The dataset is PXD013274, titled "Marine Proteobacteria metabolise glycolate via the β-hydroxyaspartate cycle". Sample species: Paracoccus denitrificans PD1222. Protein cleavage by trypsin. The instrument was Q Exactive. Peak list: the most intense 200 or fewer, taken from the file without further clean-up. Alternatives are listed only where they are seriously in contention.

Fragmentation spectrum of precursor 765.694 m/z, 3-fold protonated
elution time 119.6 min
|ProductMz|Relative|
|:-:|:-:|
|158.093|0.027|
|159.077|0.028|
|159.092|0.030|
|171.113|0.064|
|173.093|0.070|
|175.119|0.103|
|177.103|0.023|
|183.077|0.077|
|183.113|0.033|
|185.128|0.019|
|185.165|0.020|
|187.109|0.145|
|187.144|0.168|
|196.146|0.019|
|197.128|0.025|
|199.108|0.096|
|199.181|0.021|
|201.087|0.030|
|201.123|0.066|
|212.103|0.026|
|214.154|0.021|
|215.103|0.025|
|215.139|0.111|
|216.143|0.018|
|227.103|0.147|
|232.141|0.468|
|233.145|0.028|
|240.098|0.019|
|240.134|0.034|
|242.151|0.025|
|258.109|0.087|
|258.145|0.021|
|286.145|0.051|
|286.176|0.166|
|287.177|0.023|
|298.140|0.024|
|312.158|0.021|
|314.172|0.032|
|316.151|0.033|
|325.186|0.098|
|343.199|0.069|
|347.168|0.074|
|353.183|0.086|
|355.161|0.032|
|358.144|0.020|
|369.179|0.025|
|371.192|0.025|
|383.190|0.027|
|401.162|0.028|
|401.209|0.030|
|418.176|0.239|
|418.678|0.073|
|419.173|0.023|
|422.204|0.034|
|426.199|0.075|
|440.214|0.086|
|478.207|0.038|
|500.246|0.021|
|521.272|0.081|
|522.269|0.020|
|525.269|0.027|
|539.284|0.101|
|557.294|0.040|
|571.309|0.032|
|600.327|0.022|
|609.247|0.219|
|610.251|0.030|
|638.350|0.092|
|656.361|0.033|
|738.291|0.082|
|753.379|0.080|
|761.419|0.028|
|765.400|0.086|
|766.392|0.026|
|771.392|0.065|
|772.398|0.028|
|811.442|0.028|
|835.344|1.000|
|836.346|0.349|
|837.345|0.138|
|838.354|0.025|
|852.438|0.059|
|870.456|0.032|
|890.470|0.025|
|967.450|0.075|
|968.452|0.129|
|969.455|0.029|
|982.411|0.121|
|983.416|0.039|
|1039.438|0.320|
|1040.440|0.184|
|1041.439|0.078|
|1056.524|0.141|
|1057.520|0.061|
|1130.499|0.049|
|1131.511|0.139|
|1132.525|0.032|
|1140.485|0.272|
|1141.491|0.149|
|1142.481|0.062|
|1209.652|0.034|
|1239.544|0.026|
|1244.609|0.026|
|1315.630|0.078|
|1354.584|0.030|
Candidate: EAGLSVVDVADVTGFPEMMDGR 99%
Matched intensity: 76%; Bond coverage: 19 of 21; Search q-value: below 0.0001; Protein: Bifunctional purine biosynthesis protein PurH (purH, A1B5K8); Location: 46-67; Neutral mass: 2294.060 Da; Stretches of unproven order: E1-A2, S5-V6
Peak identities: 835.344 [y7], 232.141 [y2], 836.346 [y7 isotope], 1039.438 [y9], 1140.485 [y10], 418.176 [y7 2+], 609.247 [y5], 1040.440 [y9 isotope], 286.176 [internal SVV], 1141.491 [y10 isotope], 227.103 [internal PE], 187.109 [internal SV], 1056.524 [b11], 837.345 [y7 2nd isotope], 982.411 [y8], 175.119 [y1], 539.284 [b6-H2O], 199.108 [internal PE-CO], 638.350 [b7-H2O], 258.109 [b3], 440.214 [b5-H2O], 353.183 [b4-H2O], 738.291 [y6], 753.379 [b8-H2O], 1041.439 [y9 2nd isotope], 183.077 [b2-H2O], 347.168 [y3], 418.678 [y7 2+ isotope], 173.093 [a2], 343.199 [a4], 201.123 [internal LS], 771.392 [b8], 171.113 [internal GL], 1057.520 [b11 isotope], 852.438 [b9-H2O], 557.294 [b6], 983.416 [y8 isotope], 478.207 [y4], 240.134 [internal GLS-H2O], 316.151 [internal DVT], 656.361 [b7], 183.113 [internal LS-H2O], 314.172 [internal VVD], 870.456 [b9], 201.087 [b2], 610.251 [y5 isotope], 1354.584 [y12], 233.145 [y2 isotope], 772.398 [b8 isotope], 159.077 [internal TG], 158.093 [y1-NH3], 1239.544 [y11], 838.354 [y7 3rd isotope], 242.151 [internal AGL], 371.192 [b4], 215.103 [internal VD], 298.140 [internal DVT-H2O], 287.177 [internal SVV isotope], 258.145 [internal GLS], 358.144 [internal PEM], 240.098 [b3-H2O]